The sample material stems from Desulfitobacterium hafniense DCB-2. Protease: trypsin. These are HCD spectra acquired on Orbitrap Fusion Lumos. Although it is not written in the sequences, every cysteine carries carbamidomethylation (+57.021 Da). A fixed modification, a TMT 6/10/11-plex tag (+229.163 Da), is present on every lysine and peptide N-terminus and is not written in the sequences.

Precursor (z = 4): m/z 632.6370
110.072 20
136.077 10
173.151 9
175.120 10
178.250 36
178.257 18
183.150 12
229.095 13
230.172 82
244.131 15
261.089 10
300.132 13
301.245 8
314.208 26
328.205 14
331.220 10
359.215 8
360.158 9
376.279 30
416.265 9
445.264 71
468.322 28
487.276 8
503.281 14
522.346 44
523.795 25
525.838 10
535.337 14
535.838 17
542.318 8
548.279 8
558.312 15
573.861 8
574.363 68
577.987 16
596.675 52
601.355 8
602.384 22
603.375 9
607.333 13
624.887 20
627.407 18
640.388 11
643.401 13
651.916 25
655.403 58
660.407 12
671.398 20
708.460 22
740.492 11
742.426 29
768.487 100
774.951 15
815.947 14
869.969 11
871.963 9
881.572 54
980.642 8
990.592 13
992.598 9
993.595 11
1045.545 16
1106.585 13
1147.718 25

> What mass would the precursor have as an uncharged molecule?
The value is 2526.519 Da, the product of (m/z − 1.00728) and 4.

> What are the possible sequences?
#1 SQPILLVNNATPDTTKK 99%

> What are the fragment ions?
768.487 = b5 | 230.172 = whole tag | 445.264 = b2 | 574.363 = y6++ | 655.403 = b4 | 881.572 = b6 | 376.279 = y1 | 468.322 = y4++ | 1147.718 = y6 | 624.887 = y7++ | 627.407 = a4 | 300.132 = internal NNA | 660.407 = y8++ | 740.492 = a5 | 525.838 = y5++ | 980.642 = b7 | 542.318 = b3

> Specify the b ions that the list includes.
b2, b3, b4, b5, b6 and b7.